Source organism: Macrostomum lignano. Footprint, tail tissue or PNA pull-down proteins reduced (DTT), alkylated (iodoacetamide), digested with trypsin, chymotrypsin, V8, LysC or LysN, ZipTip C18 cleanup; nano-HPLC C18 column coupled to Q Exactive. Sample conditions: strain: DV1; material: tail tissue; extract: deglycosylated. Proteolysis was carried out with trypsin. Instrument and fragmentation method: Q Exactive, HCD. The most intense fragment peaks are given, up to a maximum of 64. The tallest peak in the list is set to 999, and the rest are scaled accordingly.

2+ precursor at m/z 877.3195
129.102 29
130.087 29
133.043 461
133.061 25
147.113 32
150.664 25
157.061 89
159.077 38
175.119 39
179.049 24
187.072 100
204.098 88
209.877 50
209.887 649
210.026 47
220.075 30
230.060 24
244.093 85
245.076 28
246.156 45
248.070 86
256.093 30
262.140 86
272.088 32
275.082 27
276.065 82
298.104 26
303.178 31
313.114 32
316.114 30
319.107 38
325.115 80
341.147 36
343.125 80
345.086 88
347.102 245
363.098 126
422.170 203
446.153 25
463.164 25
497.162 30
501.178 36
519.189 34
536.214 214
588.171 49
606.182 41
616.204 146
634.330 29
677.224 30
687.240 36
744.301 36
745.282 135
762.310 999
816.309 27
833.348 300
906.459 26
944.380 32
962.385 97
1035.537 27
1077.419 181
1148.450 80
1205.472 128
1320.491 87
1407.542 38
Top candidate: ADC[+57.0215]SDGADEAPENC[+57.0215]DK (very high)
Theoretical neutral mass: 1752.6203 Da
Mass error: +2.4 ppm
Matched intensity: 74%
Observed mass: 1752.624 Da
Order taken from the database: A1-D2, P11-E12
What each peak is:
- 129.10: y1-H2O+
- 130.09: y1-NH3+
- 133.04: imm(C(cam))
- 147.11: y1+
- 159.08: a2+
- 187.07: b2+
- 220.08: internal C[+57.0215]S-CO
- 230.06: internal C[+57.0215]S-H2O
- 244.09: internal EN
- 245.08: internal DE
- 248.07: internal C[+57.0215]S
- 262.14: y2+
- 275.08: internal NC[+57.0215]
- 276.07: internal DC[+57.0215]
- 298.10: internal ADE-H2O
- 316.11: internal ADE
- 319.11: a3+
- 341.15: internal PEN
- 345.09: internal DC[+57.0215]S-H2O
- 347.10: b3+
- 363.10: internal DC[+57.0215]S
- 422.17: y3+
- 501.18: internal PENC[+57.0215]
- 519.19: y4-NH3+
- 536.21: y4+
- 588.17: b6-H2O+
- 606.18: b6+
- 616.20: internal PENC[+57.0215]D
- 677.22: b7+
- 744.30: y6-H2O+
- 745.28: y6-NH3+
- 762.31: y6+
- 833.35: y7+
- 944.38: y8-H2O+
- 962.39: y8+
- 1077.42: y9+
- 1148.45: y10+
- 1205.47: y11+
- 1320.49: y12+
- 1407.54: y13+